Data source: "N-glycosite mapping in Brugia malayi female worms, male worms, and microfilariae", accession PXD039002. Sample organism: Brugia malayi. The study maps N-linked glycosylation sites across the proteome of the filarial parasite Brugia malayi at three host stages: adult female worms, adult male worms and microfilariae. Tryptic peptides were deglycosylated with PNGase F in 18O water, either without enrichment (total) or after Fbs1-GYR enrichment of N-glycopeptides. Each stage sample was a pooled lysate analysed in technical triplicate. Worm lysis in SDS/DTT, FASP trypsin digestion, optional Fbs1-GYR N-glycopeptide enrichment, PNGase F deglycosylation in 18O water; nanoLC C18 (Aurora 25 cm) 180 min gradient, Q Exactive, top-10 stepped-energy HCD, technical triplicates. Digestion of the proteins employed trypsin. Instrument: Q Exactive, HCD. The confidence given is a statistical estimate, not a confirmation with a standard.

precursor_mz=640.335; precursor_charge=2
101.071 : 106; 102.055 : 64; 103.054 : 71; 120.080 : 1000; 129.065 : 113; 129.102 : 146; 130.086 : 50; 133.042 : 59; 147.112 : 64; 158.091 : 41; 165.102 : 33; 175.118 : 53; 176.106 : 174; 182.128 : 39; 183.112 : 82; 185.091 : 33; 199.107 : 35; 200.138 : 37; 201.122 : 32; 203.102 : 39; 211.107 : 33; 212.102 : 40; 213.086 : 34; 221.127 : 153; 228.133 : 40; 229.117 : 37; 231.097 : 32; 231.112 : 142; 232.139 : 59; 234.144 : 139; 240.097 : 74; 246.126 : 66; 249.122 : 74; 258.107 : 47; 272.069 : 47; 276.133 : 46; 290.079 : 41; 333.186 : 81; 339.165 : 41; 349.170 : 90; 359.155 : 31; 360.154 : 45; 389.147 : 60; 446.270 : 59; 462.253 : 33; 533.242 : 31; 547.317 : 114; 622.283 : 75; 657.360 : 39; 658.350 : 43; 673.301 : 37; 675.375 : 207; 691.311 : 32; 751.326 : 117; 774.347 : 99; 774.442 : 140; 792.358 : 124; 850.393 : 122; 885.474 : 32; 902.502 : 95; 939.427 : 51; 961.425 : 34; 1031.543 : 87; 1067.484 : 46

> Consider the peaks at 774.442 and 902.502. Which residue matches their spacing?
Measured gap 128.060 versus residue mass 128.059: a match to glutamine (Q).

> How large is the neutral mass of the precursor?
It is 1278.655 Da, since (m/z − 1.00728) × 2 gives that value.

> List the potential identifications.
FTEQVQTLTGR (prob. 0.99)

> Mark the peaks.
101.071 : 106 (imm(Q)); 102.055 : 64 (imm(E)); 103.054 : 71 (n/a); 120.080 : 1000 (imm(F)); 129.065 : 113 (n/a); 129.102 : 146 (n/a); 130.086 : 50 (n/a); 133.042 : 59 (n/a); 147.112 : 64 (n/a); 158.091 : 41 (y_1-NH3); 165.102 : 33 (n/a); 175.118 : 53 (y_1); 176.106 : 174 (n/a); 182.128 : 39 (n/a); 183.112 : 82 (n/a); 185.091 : 33 (n/a); 199.107 : 35 (n/a); 200.138 : 37 (int(QV-CO)); 201.122 : 32 (n/a); 203.102 : 39 (int(TE-CO)); 211.107 : 33 (n/a); 212.102 : 40 (n/a); 213.086 : 34 (int(TE-H2O)); 221.127 : 153 (a_2); 228.133 : 40 (int(QV)); 229.117 : 37 (n/a); 231.097 : 32 (int(TE)); 231.112 : 142 (b_2-H2O); 232.139 : 59 (y_2); 234.144 : 139 (n/a); 240.097 : 74 (int(EQ-H2O)); 246.126 : 66 (n/a); 249.122 : 74 (b_2); 258.107 : 47 (int(EQ)); 272.069 : 47 (n/a); 276.133 : 46 (n/a); 290.079 : 41 (n/a); 333.186 : 81 (y_3); 339.165 : 41 (n/a); 349.170 : 90 (n/a); 359.155 : 31 (int(TEQ)); 360.154 : 45 (b_3-H2O); 389.147 : 60 (n/a); 446.270 : 59 (y_4); 462.253 : 33 (n/a); 533.242 : 31 (n/a); 547.317 : 114 (y_5); 622.283 : 75 (n/a); 657.360 : 39 (y_6-H2O); 658.350 : 43 (y_6-NH3); 673.301 : 37 (n/a); 675.375 : 207 (y_6); 691.311 : 32 (n/a); 751.326 : 117 (n/a); 774.347 : 99 (n/a); 774.442 : 140 (y_7); 792.358 : 124 (n/a); 850.393 : 122 (n/a); 885.474 : 32 (y_8-NH3); 902.502 : 95 (y_8); 939.427 : 51 (n/a); 961.425 : 34 (n/a); 1031.543 : 87 (y_9); 1067.484 : 46 (n/a)

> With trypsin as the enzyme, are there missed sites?
Count: 0.

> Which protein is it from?
Mitochondrial import inner membrane translocase subunit (bma-ddp-1, A0A0K0J066), residues 33 to 43.

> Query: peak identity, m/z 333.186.
The ion at m/z 333.186 is y_3, corresponding to the last 3 residues (TGR), charge 1+.

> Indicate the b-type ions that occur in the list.
b2.